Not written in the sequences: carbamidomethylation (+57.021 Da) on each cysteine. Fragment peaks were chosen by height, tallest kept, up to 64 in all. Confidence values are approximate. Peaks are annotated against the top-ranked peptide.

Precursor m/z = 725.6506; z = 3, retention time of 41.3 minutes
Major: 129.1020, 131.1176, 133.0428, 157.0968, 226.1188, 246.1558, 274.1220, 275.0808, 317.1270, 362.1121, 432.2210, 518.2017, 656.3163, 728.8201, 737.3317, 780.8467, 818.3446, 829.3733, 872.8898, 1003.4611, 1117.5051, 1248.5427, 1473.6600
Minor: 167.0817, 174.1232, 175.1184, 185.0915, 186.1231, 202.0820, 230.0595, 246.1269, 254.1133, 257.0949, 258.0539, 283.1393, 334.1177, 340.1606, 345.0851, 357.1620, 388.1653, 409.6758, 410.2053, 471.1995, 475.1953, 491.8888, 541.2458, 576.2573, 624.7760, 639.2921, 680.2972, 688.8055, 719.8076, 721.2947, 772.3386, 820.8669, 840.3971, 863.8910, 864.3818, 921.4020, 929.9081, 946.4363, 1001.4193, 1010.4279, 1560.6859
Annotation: 175.12 is y1 +R, 246.16 is y2 +A, 432.22 is y4 +GE, 721.29 is y6 +CE, 818.34 is y7 +P, 409.68 is y7²⁺, 946.44 is y8 +K, 1003.46 is y9 +G, 1117.51 is y10 +N, 1248.54 is y11 +M, 624.78 is y11²⁺, 688.81 is y12²⁺ +Q, 1473.66 is y13 +P, 737.33 is y13²⁺, 1560.69 is y14 +S, 780.85 is y14²⁺, 829.37 is y15²⁺ +P, 872.89 is y16²⁺ +S, 929.91 is y17²⁺ +N, 157.10 is b1 +[Carbamyl]-L, 317.13 is b2 +C, 518.20 is b4 +NS, 680.30 is y12-NH3²⁺, 728.82 is y13-NH3²⁺, 772.34 is y14-NH3²⁺, 820.87 is y15-NH3²⁺, 863.89 is y16-H2O²⁺, 864.38 is y16-NH3²⁺, 921.40 is y17-NH3²⁺, 1001.42 is y18-NH3²⁺, 129.10 is a1, 167.08 is int SP-H2O, 185.09 is int SP, 186.12 is int GK, 202.08 is int NS, 226.12 is int PQ, 275.08 is int CN, 362.11 is int CNS, 410.21 is int PSPQ, 471.20 is int PQMN, 541.25 is int PSPQM, 656.32 is int PQMNGK, 133.04 is C(cam) immonium
Match: [Carbamyl]-LCNSPSPQMNGKPCEGEAR
Reliability: 0.85
Modified residues: carbamylation on the N-terminus | Calculated monoisotopic mass: 2173.9303 Da | Precursor mass error: -0.2 ppm | Explained intensity: 85% | Bonds covered: 16 of 18 | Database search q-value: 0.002 | Order not fixed by the main ion series: C14-E15, G16-E17

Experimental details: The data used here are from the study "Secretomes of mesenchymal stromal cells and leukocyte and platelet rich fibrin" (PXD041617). Sample from Homo sapiens. The sample was digested using trypsin. How were the spectra acquired? On LTQ Orbitrap Elite, using HCD.